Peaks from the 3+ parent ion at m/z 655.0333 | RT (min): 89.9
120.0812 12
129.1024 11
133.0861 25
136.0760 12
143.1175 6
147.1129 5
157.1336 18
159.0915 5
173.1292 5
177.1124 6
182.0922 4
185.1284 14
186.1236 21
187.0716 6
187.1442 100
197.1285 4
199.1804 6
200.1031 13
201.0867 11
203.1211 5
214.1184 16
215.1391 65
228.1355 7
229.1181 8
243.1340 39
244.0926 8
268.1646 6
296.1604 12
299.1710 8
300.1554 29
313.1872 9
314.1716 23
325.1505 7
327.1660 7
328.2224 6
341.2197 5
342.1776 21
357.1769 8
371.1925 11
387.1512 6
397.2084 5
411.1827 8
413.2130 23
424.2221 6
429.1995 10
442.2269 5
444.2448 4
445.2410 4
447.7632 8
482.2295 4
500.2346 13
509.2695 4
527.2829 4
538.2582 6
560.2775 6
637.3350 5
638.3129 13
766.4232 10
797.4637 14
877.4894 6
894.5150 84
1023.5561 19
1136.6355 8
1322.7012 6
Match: TLIEAIDAIEPPVRPSNK
Reliability: possible
Other possibilities: TLLEAIDAIEPPVRPSNK - possible
Mass alone cannot separate the I and L versions.
Neutral mass: 1962.078 Da
Peaks accounted for (first sequence): 129.1024 y1-H2O, 147.1129 y1, 187.1442 a2, 197.1285 b2-H2O, 214.1184 y4-H2O^2, 215.1391 b2, 296.1604 int. IEA-H2O, 300.1554 int. AID, 314.1716 int. IEA, 328.2224 b3, 371.1925 int. AIDA, 429.1995 int. EAID, 445.2410 y4, 447.7632 y8^2, 797.4637 y7, 877.4894 y8-NH3, 894.5150 y8, 1023.5561 y9, 1136.6355 y10, 1322.7012 y12

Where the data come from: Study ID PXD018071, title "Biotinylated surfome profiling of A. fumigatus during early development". The sample was taken from Aspergillus fumigatus CEA10. Sample conditions: strain: CEA10; extract: SDS buffer extract. The digest was prepared with trypsin. Data acquired on Q Exactive HF.